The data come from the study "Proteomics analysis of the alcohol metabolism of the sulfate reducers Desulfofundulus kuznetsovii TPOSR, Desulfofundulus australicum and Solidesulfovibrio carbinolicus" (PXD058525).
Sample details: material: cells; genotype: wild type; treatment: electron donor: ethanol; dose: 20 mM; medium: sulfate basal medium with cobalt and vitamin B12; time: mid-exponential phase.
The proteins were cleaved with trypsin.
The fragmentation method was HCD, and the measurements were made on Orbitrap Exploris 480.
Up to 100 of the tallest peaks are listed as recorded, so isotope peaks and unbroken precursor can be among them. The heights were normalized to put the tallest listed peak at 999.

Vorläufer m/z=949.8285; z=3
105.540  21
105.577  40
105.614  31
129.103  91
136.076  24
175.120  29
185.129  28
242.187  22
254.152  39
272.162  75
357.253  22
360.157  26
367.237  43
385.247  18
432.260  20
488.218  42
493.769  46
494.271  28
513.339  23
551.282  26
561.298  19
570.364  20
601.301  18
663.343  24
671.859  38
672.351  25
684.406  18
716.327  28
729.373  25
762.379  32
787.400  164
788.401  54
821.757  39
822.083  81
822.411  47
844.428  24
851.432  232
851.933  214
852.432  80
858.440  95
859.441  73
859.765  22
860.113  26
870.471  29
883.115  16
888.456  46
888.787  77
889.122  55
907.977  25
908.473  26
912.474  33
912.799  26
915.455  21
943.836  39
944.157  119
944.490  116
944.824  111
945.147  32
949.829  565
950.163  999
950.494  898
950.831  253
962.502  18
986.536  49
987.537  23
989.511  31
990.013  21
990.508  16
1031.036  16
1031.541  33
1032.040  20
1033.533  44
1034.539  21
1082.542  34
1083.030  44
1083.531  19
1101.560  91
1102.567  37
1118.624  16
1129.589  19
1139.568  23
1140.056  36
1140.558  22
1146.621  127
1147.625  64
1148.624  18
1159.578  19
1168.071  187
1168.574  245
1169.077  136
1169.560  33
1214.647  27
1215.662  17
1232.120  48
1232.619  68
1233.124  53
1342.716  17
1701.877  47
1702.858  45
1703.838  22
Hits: {"AMVSRLSATIRGM[Oxidation]DLAAATGPAM[Oxidation]PLDAK": 0.60, "AM[Oxidation]VSRLSATIRGMDLAAATGPAM[Oxidation]PLDAK": 0.25}
Precursor neutral mass: 2846.464 Da
What each peak is, taking the likeliest candidate: 950.16 (precursor^3+ 13C), 950.49 (precursor^3+ 13C2), 949.83 (precursor^3+), 950.83 (precursor^3+ 13C3), 944.16 (precursor-NH3^3+), 944.49 (precursor-NH3^3+ 13C), 944.82 (precursor-NH3^3+ 13C2), 858.44 (y8), 129.10 (y1-H2O), 272.16 (y5^2+), 859.44 (y8 13C), 943.84 (precursor-H2O^3+), 671.86 (y14^2+), 908.47 (b18-NH3^2+ 13C), 907.98 (b18-NH3^2+), 672.35 (y6-H2O), 729.37 (y15^2+), 663.34 (y14-NH3^2+), 915.46 (y9), 1342.72 (y14)